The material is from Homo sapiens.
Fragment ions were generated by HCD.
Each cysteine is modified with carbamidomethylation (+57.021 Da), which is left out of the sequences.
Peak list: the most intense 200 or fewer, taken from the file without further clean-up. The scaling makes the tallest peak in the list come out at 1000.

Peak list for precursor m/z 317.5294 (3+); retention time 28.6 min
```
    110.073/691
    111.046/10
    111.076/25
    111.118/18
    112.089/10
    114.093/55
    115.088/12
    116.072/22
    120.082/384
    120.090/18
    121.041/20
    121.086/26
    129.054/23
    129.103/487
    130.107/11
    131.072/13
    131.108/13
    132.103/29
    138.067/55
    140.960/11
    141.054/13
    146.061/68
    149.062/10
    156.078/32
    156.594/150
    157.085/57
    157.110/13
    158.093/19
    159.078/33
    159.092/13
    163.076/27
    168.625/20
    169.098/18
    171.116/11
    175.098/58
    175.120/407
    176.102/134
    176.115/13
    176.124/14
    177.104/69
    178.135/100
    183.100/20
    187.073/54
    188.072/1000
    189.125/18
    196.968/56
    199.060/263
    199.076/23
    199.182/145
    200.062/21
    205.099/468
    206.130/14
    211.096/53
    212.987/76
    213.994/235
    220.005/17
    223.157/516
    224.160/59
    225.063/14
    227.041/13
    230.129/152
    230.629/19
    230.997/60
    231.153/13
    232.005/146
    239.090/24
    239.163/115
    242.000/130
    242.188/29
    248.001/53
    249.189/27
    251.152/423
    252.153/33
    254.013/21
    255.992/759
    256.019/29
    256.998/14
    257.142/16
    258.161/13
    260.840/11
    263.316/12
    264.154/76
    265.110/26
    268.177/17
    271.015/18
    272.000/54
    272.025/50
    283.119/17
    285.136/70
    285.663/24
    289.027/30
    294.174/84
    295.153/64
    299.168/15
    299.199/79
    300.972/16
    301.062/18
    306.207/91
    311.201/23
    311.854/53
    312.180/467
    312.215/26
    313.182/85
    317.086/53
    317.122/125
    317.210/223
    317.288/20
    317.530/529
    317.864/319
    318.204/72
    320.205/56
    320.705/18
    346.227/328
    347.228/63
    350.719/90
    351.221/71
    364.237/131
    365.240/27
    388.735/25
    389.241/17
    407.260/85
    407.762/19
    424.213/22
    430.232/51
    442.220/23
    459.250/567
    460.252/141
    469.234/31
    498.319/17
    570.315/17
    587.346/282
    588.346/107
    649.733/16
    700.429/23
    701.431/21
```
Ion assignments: immonium H at 110.07 | y3 at 459.25 | precursor+++ at 317.53 | a2 at 223.16 | y2 at 312.18 | b2 at 251.15 | y1 at 175.12 | immonium F at 120.08 | b3-H2O at 346.23 | precursor+++ iso1 at 317.86 | y4 at 587.35 | y3++ at 230.13 | y2++ at 156.59 | y3 iso1 at 460.25 | b3 at 364.24 | y4 iso1 at 588.35 | y5++ at 350.72 | y6++ at 407.26 | y2 iso1 at 313.18 | y4++ at 294.17 | y5++ iso1 at 351.22 | internal FH at 285.14 | y2-NH3 at 295.15 | b3-H2O iso1 at 347.23 | a2 iso1 at 224.16 | b5++ at 320.21 | precursor-NH3+++ at 311.85 | b2 iso1 at 252.15 | internal IK at 242.19 | b3 iso1 at 365.24 | immonium F iso1 at 121.09 | immonium H iso1 at 111.08 | b6++ at 388.74 | y4-NH3++ at 285.66 | b5-H2O++ at 311.20 | y5 at 700.43 | y3-NH3 at 442.22 | y5 iso1 at 701.43 | y6++ iso1 at 407.76 | y3++ iso1 at 230.63 | y1-NH3 at 158.09 | b5++ iso1 at 320.71 | y4-NH3 at 570.32 | internal FH-CO at 257.14 | y1 iso1 at 176.12 | y1-H2O at 157.11 | immonium R-NH3 at 112.09
Sequence: HIIKFHR [0.99]
Modifications: none; Calculated monoisotopic mass: 949.5610 Da; Precursor error: +5.6 ppm; Share of listed intensity explained: 51%; Cleavages seen: 6 of 6; Measured neutral mass: 949.566 Da; Residues whose order the peaks leave open: none